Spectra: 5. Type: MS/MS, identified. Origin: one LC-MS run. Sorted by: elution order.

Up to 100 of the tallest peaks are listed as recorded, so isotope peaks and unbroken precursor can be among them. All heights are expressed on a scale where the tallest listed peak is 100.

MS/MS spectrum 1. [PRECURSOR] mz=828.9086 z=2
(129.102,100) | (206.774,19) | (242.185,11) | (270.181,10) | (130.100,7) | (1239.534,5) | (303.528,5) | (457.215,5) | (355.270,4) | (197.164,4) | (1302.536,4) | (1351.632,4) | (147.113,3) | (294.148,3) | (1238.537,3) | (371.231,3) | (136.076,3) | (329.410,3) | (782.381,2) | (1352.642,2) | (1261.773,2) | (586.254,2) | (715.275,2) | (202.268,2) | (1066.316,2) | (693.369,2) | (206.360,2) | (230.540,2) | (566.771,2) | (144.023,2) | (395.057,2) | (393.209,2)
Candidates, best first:
* IKLTDEEIEEYM[Oxidation]K | very high
Chemical formula: C72H117N15O27S
Backbone bonds with an ion: 6 of 12
Fragment assignments:
y1	147.113
y2	294.148
y3	457.215
y4	586.254
y10	1302.536
b2	242.185
b3	355.270
y1-H2O	129.102
y10-CH4SO	1238.537
y11-CH4SO	1351.632
Y immonium	136.076
y11-CH4SO 13C	1352.642

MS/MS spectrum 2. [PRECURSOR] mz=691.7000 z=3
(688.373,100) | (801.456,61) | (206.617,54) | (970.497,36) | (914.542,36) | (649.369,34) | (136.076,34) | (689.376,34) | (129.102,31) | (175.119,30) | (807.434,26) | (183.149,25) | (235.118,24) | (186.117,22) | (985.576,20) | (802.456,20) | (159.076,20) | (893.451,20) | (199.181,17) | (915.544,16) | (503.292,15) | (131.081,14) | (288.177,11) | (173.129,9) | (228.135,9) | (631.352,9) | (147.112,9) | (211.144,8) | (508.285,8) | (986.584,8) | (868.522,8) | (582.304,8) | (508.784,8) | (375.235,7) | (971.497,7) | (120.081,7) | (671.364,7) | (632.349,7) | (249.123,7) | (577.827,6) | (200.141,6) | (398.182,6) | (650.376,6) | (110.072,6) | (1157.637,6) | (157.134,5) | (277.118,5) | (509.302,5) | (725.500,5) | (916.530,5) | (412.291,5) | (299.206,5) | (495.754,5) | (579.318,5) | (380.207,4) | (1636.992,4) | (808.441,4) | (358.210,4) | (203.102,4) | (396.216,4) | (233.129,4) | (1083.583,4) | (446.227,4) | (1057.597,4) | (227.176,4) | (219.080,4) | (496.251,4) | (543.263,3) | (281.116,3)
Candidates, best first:
* LAPHYPDVPIYGTPYTIR | high
Chemical formula: C99H145N23O26
Backbone bonds with an ion: 7 of 17
Source protein: Ribonuclease J (rnj, Q8U1V4)
Protein positions: 90-107
Fragment assignments:
y1	175.119
y5	649.369
y7	807.434
y8	970.497
y9	1083.583
b5	582.304
b8	893.451
b9^2+	495.754
y5-H2O	631.352
a2	157.134
internal PHY	398.182
H immonium	110.072
Y immonium	136.076
y5-H2O 13C	632.349
y5 13C	650.376
y7 13C	808.441
y8 13C	971.497

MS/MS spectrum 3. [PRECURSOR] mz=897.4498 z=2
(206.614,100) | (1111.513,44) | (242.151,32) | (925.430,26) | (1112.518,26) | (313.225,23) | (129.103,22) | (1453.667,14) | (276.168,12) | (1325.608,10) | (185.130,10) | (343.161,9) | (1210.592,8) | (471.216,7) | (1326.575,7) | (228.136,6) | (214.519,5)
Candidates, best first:
* LAGVQDVWSQTFGETR | very high
Chemical formula: C79H120N22O26
Backbone bonds with an ion: 8 of 15
Source protein: Small ribosomal subunit protein uS5 (rps5, Q8U017)
Protein positions: 177-192
Fragment assignments:
y2	276.168
y8	925.430
y9	1111.513
y10	1210.592
y11	1325.608
y12	1453.667
b2	185.130
b3	242.151
internal VQ	228.136
internal VQD	343.161
y9 13C	1112.518

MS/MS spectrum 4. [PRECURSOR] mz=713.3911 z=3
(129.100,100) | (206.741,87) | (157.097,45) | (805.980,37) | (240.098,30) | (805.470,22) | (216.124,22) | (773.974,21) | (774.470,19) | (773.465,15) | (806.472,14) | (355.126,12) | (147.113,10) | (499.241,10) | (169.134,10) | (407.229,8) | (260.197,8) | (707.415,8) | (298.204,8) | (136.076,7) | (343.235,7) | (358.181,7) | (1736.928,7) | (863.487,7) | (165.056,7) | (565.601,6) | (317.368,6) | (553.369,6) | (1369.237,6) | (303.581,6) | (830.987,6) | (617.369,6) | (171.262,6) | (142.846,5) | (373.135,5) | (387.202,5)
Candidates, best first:
* GVEQDPVEVRIGELPIM[Oxidation]LK | high
Chemical formula: C94H160N24O30S
Backbone bonds with an ion: 7 of 18
Source protein: DNA-directed RNA polymerase subunit beta (PF1564, Q8U0M3)
Protein positions: 110-128
Fragment assignments:
y1	147.113
y2	260.197
y3	407.229
y5	617.369
y12^2+	707.415
y14^2+	805.470
b2	157.097
y3-CH4SO	343.235
y5-CH4SO	553.369
a2	129.100
internal EQD-H2O	355.126
internal PIM[Oxidation]	358.181
internal EQD	373.135

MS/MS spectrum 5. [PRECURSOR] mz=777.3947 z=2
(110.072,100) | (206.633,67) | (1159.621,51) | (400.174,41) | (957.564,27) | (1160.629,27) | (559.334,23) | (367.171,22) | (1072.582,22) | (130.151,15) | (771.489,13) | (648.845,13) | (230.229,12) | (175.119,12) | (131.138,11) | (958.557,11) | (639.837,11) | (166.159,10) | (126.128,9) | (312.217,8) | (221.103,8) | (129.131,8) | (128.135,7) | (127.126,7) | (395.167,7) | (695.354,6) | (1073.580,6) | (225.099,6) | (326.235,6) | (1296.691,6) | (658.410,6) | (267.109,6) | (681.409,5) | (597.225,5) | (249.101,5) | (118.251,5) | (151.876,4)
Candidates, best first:
* GAEHSDWLVWVVR | very high
Chemical formula: C72H104N20O19
Backbone bonds with an ion: 8 of 12
Source protein: tRNA-splicing endonuclease (endA, Q8U429)
Protein positions: 113-125
Fragment assignments:
y1	175.119
y4	559.334
y5	658.410
y6	771.489
y7	957.564
y8	1072.582
y9	1159.621
y10	1296.691
y10^2+	648.845
b4	395.167
b6	597.225
y10-H2O^2+	639.837
a4	367.171
internal HS	225.099
internal EH	267.109
H immonium	110.072
y8 13C	1073.580
y9 13C	1160.629

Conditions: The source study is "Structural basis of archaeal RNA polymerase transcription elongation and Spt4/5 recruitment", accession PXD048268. Material from Pyrococcus furiosus was analysed. His-tag pulldown on MagneHis beads from lysed cells, acetone precipitation, SDS-PAGE with 23 gel slices, in-gel trypsin digestion, C18 nanoLC, Q Exactive HF DDA Top30; Mascot-merged results per lane. Experimental condition: material: His-tag affinity eluate from cell lysate; genotype: His-tagged rpoD (RNA polymerase subunit D); treatment: pulldown bait: His-tagged RNA polymerase; time: 12 hours growth; medium: half-strength SME with yeast extract, peptone, pyruvate; setting: 95 °C, anaerobic. Proteins were cut into peptides with trypsin. Measurements were performed with Q Exactive HF as the instrument.